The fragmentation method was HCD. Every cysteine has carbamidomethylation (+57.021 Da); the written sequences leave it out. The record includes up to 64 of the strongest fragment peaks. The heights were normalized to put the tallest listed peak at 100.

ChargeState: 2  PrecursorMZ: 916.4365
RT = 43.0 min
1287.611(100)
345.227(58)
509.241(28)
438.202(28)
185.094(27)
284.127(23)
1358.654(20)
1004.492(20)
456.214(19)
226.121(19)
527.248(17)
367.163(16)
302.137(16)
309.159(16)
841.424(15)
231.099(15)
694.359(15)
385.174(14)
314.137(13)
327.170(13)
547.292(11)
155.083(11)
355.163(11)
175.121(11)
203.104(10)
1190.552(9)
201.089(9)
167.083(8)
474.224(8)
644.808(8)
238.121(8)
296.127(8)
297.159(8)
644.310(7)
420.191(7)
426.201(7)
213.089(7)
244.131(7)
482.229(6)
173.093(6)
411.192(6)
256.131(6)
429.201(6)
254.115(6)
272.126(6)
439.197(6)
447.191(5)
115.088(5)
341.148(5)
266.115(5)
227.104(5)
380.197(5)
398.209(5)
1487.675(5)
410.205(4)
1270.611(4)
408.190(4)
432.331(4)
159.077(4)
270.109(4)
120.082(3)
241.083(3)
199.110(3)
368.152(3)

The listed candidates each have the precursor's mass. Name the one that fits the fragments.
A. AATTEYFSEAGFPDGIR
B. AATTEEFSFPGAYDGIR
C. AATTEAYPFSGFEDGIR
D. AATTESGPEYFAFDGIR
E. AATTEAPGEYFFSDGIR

The answer is E.

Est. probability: 98%
Peak labels: 175.121: y1, 345.227: y3, 547.292: y5, 694.359: y6, 841.424: y7, 1004.492: y8, 1190.552: y10, 1287.611: y11, 644.310: y11^2, 1358.654: y12, 244.131: b3, 474.224: b5, 226.121: b3-18, 327.170: b4-18, 456.214: b5-18, 527.248: b6-18, 115.088: a2, 155.083: int PG, 173.093: int AT, 185.094: int TT-18, 201.089: int EA, 203.104: int TT, 213.089: int TE-18, 231.099: int TE, 266.115: int PGE-18, 284.127: int PGE, 302.137: int TEA, 355.163: int EAPG, 447.191: int PGEY, 120.082: immonium F, 644.808: y11^2 isotope